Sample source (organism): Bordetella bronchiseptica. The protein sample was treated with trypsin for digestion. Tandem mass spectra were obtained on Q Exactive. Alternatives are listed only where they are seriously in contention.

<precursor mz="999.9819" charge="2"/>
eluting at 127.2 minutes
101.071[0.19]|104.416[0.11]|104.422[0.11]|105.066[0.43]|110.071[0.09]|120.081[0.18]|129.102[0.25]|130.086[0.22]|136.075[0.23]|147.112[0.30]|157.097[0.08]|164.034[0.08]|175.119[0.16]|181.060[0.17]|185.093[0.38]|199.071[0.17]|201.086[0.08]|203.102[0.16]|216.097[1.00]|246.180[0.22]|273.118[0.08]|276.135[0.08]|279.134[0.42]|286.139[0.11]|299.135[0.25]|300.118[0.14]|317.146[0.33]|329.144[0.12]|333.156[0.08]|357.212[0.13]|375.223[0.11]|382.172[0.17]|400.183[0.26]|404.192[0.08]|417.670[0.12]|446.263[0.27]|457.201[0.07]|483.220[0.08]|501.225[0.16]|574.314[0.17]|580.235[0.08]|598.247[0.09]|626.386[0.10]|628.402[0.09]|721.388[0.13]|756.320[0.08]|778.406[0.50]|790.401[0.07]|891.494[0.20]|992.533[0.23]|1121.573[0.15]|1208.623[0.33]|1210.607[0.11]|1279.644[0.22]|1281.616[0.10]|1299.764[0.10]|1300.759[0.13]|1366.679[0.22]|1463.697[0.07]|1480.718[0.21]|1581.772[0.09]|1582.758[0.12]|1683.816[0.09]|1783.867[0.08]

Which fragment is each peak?
216.097 (b2); 778.406 (y7); 185.093 (TT-H2O internal); 1208.623 (y11); 317.146 (b3); 147.112 (y1); 446.263 (y4); 400.183 (b4-H2O); 299.135 (b3-H2O); 129.102 (y1-H2O); 992.533 (y9); 130.086 (y1-NH3); 246.180 (y2); 1279.644 (y12); 1366.679 (y13); 1480.718 (y14); 891.494 (y8); 101.071 (immonium Q); 120.081 (immonium F); 199.071 (b2-NH3); 574.314 (y5); 501.225 (b5-H2O); 203.102 (TT internal); 1121.573 (y10); 300.118 (b3-NH3); 357.212 (y3-H2O); 721.388 (y6); 329.144 (QAE internal); 375.223 (y3); 1581.772 (y15); 273.118 (NSA internal); 1783.867 (y17); 333.156 (GFQ internal); 201.086 (AE internal); 276.135 (FQ internal); 404.192 (GFQA internal); 1463.697 (y14-NH3)

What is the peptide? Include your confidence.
{"SQTTTNSASETLGFQAEVK": "99%"}

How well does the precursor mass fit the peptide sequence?
Computed m/z 999.9844, giving -2.5 ppm error.

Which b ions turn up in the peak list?
b2 and b3.

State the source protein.
Chaperone protein HtpG (htpG, Q7WQ31), residues 2 to 20.